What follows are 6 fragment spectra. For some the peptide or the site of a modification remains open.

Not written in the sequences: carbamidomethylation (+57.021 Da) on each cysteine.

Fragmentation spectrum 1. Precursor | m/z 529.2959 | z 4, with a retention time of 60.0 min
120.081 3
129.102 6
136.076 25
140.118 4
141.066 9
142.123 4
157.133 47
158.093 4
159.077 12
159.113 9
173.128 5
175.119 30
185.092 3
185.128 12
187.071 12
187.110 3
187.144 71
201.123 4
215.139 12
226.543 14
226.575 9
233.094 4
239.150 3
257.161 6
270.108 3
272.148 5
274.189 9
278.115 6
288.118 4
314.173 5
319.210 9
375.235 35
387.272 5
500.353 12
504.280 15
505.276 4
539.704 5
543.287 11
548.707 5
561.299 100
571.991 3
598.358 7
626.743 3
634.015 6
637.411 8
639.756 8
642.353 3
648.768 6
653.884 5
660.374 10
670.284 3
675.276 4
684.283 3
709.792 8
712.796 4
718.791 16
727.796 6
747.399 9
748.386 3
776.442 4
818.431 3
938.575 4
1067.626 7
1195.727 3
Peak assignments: 175.119 [y(1)], 387.272 [y(3)], 500.353 [y(4)], 637.411 [y(5)], 319.210 [y(5)++], 938.575 [y(8)], 1067.626 [y(9)], 1195.727 [y(10)], 598.358 [y(10)++], 571.991 [y(14)+++], 634.015 [y(16)+++], 215.139 [b(2)], 158.093 [y(1)-NH3], 653.884 [y(11)-NH3++], 187.144 [a(2)], 136.076 [imm Y]
Peptide call: TLADYNIQKESTLHLVLR
Certainty: 0.98
Elemental formula: C94H156N26O29

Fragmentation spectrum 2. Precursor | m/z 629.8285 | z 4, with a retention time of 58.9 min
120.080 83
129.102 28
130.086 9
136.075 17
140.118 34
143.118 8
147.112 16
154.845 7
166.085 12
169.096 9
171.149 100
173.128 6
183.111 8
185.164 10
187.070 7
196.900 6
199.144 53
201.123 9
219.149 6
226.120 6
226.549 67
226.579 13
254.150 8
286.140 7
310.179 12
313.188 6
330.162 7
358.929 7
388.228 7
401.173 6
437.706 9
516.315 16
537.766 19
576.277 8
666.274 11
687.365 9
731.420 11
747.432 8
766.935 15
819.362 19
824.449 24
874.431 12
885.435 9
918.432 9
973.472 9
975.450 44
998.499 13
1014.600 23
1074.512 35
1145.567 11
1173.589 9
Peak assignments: 147.112 [y(1)], 310.179 [y(2)], 576.277 [y(4)], 819.362 [y(6)], 918.432 [y(7)], 975.450 [y(8)], 1074.512 [y(9)], 537.766 [y(9)++], 1173.589 [y(10)], 199.144 [b(2)], 129.102 [y(1)-H2O], 130.086 [y(1)-NH3], 171.149 [a(2)], 169.096 [internal AP], 173.128 [internal IS-CO], 183.111 [internal IS-H2O], 187.070 [internal DA], 201.123 [internal IS], 313.188 [internal PSK], 120.080 [imm F], 136.075 [imm Y]
Peptide call: VVISAPSKDAPMFVVGVNEHEYK
Certainty: 0.90
Elemental formula: C114H178N28O34S

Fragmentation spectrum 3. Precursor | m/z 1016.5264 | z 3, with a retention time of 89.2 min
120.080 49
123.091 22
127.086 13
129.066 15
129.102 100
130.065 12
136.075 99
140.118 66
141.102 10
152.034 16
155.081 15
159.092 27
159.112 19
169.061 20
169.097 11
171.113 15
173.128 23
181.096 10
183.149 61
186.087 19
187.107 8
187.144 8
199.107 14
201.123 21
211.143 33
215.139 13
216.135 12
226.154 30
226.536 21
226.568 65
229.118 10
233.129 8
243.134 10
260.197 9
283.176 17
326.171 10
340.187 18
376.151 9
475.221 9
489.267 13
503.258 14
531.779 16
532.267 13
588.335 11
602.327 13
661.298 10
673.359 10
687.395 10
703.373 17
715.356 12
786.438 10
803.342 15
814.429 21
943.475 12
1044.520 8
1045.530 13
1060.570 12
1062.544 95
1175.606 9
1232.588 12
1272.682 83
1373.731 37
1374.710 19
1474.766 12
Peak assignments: 260.197 [y(2)], 489.267 [y(4)], 588.335 [y(5)], 1062.544 [y(9)], 531.779 [y(9)++], 1272.682 [y(11)], 1373.731 [y(12)], 155.081 [b(2)], 283.176 [b(3)], 715.356 [b(7)], 814.429 [b(8)], 943.475 [b(9)], 1232.588 [b(12)], 129.102 [y(1)-H2O], 1045.530 [y(9)-NH3], 127.086 [a(2)], 786.438 [a(8)], 376.151 [internal PYD], 475.221 [internal MTLE], 661.298 [internal PGFMVE], 120.080 [imm F], 136.075 [imm Y]
Peptide call: GPKPGFMVEGMTLETVTPIPYDVVNDLK
Certainty: 0.90
Elemental formula: C138H219N31O42S2

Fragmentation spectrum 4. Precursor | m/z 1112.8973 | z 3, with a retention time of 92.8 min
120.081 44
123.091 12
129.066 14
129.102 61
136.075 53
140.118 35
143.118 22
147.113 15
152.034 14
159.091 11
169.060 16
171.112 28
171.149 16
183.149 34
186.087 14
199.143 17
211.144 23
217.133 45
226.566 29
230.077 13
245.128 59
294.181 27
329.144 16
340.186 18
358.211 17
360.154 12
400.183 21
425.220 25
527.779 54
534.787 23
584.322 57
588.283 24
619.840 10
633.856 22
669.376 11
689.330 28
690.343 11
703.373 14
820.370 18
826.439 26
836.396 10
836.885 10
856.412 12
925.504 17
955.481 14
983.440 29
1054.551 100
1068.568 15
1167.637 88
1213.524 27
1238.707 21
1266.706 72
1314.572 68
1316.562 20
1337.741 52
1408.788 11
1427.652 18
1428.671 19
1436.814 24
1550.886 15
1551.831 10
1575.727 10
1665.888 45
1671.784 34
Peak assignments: 147.113 [y(1)], 294.181 [y(2)], 425.220 [y(3)], 588.283 [y(4)], 689.330 [y(5)], 820.370 [y(6)], 983.440 [y(7)], 1213.524 [y(9)], 1314.572 [y(10)], 1427.652 [y(11)], 1671.784 [y(13)], 836.396 [y(13)++], 199.143 [b(2)], 826.439 [b(7)], 925.504 [b(8)], 1054.551 [b(9)], 527.779 [b(9)++], 1167.637 [b(10)], 584.322 [b(10)++], 1266.706 [b(11)], 633.856 [b(11)++], 1337.741 [b(12)], 669.376 [b(12)++], 1436.814 [b(13)], 1665.888 [b(15)], 129.102 [y(1)-H2O], 171.149 [a(2)], 1238.707 [a(11)], 143.118 [internal VA-CO], 171.112 [internal VA], 217.133 [internal PF-CO], 230.077 [internal ND], 245.128 [internal PF], 329.144 [internal VND], 358.211 [internal PFI], 360.154 [internal DPF], 400.183 [internal AVND], 120.081 [imm F], 136.075 [imm Y]
Peptide call: VVLQRDDVELVAVNDPFITTEYMTYMFK
Certainty: 0.90
Elemental formula: C152H234N34O46S2

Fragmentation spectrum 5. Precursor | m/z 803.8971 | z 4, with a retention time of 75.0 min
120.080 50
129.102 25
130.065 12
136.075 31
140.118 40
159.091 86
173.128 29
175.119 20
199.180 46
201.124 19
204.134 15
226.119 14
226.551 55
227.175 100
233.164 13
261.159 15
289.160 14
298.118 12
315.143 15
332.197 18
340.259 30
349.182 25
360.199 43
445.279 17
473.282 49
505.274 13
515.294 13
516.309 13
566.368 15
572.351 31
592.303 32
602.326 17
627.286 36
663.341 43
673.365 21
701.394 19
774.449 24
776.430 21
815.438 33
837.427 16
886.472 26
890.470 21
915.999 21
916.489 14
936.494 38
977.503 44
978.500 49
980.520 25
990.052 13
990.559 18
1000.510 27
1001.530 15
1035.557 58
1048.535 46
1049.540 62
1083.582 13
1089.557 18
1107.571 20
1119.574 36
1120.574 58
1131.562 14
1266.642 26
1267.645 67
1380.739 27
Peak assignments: 175.119 [y(1)], 289.160 [y(2)], 360.199 [y(3)], 473.282 [y(4)], 572.351 [y(5)], 701.394 [y(6)], 815.438 [y(7)], 886.472 [y(8)], 1000.510 [y(9)], 1131.562 [y(10)], 627.286 [b(5)], 837.427 [b(7)], 936.494 [b(8)], 1035.557 [b(9)], 602.326 [b(10)-H2O++], 120.080 [imm F], 159.091 [imm W]
Peptide call: LNDHFPLVVWQTGSGTQSNMNANEVIANR
Certainty: 0.99
Elemental formula: C138H214N42O45S

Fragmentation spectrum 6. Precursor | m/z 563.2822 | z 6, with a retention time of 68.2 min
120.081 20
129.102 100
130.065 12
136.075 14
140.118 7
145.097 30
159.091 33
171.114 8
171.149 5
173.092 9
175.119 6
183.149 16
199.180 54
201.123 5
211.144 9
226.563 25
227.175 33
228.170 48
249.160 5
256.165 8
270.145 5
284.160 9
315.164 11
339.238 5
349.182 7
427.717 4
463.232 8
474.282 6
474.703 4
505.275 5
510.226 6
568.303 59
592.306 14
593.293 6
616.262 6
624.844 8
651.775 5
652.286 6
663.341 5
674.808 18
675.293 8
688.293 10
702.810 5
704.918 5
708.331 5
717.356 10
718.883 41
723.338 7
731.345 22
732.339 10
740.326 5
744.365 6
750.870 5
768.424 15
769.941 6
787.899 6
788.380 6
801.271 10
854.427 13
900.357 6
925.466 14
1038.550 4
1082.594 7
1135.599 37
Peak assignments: 315.164 [y(3)], 744.365 [y(6)], 1082.594 [y(9)], 704.918 [y(12)++], 925.466 [y(23)+++], 173.092 [b(2)], 145.097 [a(2)], 120.081 [imm F], 136.075 [imm Y], 159.091 [imm W]
Peptide call: TAAYGHFGRDDPDFTWEVVKPLKWDKPQA
Certainty: 0.60

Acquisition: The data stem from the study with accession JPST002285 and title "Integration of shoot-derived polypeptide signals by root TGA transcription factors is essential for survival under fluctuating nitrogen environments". In terms of species, the sample is from Arabidopsis thaliana. Proteolysis was carried out with trypsin. The peptide ions were fragmented by HCD; the mass spectrometer was Orbitrap Exploris 480.